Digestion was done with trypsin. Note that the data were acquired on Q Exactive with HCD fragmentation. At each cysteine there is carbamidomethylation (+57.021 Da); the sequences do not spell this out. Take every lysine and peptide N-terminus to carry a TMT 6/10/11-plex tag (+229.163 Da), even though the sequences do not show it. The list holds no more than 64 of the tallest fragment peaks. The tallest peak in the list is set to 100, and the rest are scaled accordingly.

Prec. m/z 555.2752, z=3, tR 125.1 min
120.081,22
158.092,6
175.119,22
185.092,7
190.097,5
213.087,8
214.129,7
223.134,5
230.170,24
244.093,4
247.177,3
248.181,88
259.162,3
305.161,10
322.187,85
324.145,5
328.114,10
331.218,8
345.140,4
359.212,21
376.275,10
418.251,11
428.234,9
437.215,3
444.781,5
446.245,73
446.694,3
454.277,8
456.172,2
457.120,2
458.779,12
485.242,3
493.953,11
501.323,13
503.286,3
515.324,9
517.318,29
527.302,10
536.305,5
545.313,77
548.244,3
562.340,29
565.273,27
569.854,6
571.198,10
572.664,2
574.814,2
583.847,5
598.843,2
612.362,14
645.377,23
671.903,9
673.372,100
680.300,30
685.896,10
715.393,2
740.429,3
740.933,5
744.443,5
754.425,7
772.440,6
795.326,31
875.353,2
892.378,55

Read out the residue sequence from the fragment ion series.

The precursor is at m/z 555.2752, its charge is 3+, and its neutral mass is 1662.804 Da.

y ladder as read from the C-terminus, with water plus a proton (19.018) as the base:
y1 175.119: +156.101 = R
y2 322.187: +147.068 = F
y3 437.215: +115.028 = D
y4 565.273: +128.058 = Q
y5 680.300: +115.027 = D
y6 795.326: +115.026 = D
y7 892.378: +97.052 = P
Last y ion to MH+: 771.43 = residues not identified by this step

b series, N-terminal residue first, counted from a proton (1.007):
b1 359.212: +358.205 = E with the terminal +229.16
b2 446.245: +87.033 = S
b3 545.313: +99.068 = V
b4 673.372: +128.059 = Q
b5 772.440: +99.068 = V

Peptide: ESVQVPDDQDFR | calculated mass: 1662.805 Da.

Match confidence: 0.99
Explained peaks: 673.372 = b4 | 322.187 = y2 | 545.313 = b3 | 446.245 = b2 | 892.378 = y7 | 795.326 = y6 | 680.300 = y5 | 517.318 = a3 | 565.273 = y4 | 230.170 = intact tag | 645.377 = a4 | 120.081 = immonium F | 175.119 = y1 | 359.212 = b1 | 418.251 = a2 | 571.198 = internal PDDQD | 305.161 = y2-NH3 | 527.302 = b3-H2O | 328.114 = internal PDD | 428.234 = b2-H2O | 331.218 = a1 | 213.087 = internal PD | 185.092 = internal PD-CO | 754.425 = b5-H2O | 772.440 = b5 | 158.092 = y1-NH3 | 744.443 = a5 | 244.093 = internal DQ | 446.694 = y7++ | 548.244 = y4-NH3 | 437.215 = y3 | 456.172 = internal PDDQ | 875.353 = y7-NH3